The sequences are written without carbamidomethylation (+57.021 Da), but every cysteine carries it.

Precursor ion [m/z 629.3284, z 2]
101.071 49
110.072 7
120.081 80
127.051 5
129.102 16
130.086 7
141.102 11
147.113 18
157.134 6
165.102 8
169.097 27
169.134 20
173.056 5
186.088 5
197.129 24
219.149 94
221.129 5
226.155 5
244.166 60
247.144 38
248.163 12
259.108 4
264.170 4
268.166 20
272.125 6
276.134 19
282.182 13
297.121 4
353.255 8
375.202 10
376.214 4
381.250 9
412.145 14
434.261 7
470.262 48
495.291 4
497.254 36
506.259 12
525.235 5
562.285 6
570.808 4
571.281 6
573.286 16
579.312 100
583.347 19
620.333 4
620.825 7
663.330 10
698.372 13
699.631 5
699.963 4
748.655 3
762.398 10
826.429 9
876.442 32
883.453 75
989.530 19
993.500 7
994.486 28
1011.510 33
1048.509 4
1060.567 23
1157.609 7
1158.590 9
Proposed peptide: VFQGQDLPEPK
Confidence: confident
Runners-up: none
Formula: C57H88N14O18
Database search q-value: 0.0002
Species: Pristionchus pacificus
Order not fixed by the main ion series: P8-E9
Labelled peaks:
* 147.11 = y1
* 244.17 = y2
* 470.26 = y4
* 583.35 = y5
* 698.37 = y6
* 826.43 = y7
* 883.45 = y8
* 1011.51 = y9
* 506.26 = y9(2+)
* 1158.59 = y10
* 247.14 = b2
* 375.20 = b3
* 129.10 = y1-18
* 130.09 = y1-17
* 226.16 = y2-18
* 993.50 = y9-18
* 994.49 = y9-17
* 497.25 = y9-18(2+)
* 571.28 = y10-17(2+)
* 219.15 = a2
* 186.09 = internal QG
* 276.13 = internal FQ
* 101.07 = imm(Q)
* 120.08 = imm(F)

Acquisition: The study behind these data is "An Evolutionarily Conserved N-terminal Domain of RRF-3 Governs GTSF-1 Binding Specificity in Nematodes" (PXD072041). Species in the dataset: Caenorhabditis briggsae and Pristionchus pacificus. Proteolysis was carried out with trypsin. Mass spectrometer: Q Exactive Plus. Fragmentation method: HCD.